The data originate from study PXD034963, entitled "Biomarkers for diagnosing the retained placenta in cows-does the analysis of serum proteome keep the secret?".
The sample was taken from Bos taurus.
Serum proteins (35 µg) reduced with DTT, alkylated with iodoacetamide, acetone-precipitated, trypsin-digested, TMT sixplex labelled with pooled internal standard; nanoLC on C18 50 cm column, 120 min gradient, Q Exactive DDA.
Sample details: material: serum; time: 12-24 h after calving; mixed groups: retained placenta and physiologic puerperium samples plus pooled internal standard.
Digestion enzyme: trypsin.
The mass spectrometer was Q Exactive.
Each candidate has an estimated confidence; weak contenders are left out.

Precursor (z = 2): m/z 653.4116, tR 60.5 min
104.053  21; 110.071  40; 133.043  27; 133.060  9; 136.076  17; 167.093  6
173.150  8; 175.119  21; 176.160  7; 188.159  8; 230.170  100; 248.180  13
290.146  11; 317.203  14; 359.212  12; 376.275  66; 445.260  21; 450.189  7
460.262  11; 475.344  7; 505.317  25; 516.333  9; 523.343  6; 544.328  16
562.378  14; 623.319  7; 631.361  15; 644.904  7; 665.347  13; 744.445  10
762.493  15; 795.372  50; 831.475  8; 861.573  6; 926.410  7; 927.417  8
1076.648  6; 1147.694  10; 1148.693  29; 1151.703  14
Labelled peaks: {"376.28": "y1 +K[TMT6plex]", "475.34": "y2 +V", "562.38": "y3 +S", "762.49": "y5 +SL", "317.20": "b1 +[TMT6plex]-S", "445.26": "b2 +Q", "544.33": "b3 +V", "631.36": "b4 +S", "744.45": "b5 +L", "831.48": "b6 +S", "516.33": "a3", "644.90": "prec-NH3(2+)", "230.17": "tag ion"}
Rank 1: [TMT6plex]-SQVSLSVK[TMT6plex]
How sure: high, 99%
Chemical formula: C52[13C]8H106N12[15N]2O17
Matched intensity: 43%
Bonds covered: 7 of 7
Species: Bos taurus
Observed mass: 1304.809 Da